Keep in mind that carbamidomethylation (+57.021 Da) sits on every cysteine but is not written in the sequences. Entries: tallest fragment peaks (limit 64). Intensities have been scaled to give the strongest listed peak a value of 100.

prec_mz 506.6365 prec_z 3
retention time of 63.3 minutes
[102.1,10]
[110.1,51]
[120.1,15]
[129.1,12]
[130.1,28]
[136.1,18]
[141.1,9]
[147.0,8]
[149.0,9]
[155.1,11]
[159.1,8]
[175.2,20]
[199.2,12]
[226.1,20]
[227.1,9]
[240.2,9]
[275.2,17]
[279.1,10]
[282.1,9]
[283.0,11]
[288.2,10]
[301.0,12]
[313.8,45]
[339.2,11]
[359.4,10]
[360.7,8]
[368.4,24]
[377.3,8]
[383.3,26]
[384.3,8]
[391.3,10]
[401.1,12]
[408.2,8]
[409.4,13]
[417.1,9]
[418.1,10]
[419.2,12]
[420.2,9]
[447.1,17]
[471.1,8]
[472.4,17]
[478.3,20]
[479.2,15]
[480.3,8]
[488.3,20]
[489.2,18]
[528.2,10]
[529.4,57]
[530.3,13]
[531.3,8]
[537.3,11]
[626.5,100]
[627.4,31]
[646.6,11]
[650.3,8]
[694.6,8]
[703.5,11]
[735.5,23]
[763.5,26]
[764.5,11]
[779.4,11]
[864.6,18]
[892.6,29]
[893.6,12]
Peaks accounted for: y1 (175.2), y2 (288.2), y4 (472.4), y5 (529.4), y6 (626.5), y6^2 (313.8), y11^2 (646.6), b3 (383.3), b6 (763.5), b7 (892.6), a2 (199.2), imm. W (159.1), y5+i (530.3), y6+i (627.4), b6+i (764.5), b7+i (893.6)
Hits:
* LLRPPWEPGALLR, probability 99%
Molecular formula: C72H116N20O16
Precursor error: -0.1 ppm
Matched intensity: 40%
Cleavages seen: 8 of 12
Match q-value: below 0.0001
Protein's organism: Mus musculus
Order not shown by the fragments: P4-W6, A10-L11

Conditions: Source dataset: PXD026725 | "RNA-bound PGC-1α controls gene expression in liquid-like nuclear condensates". This one is from Mus musculus. Protease: trypsin. Fragment tolerance: 0.5 m/z.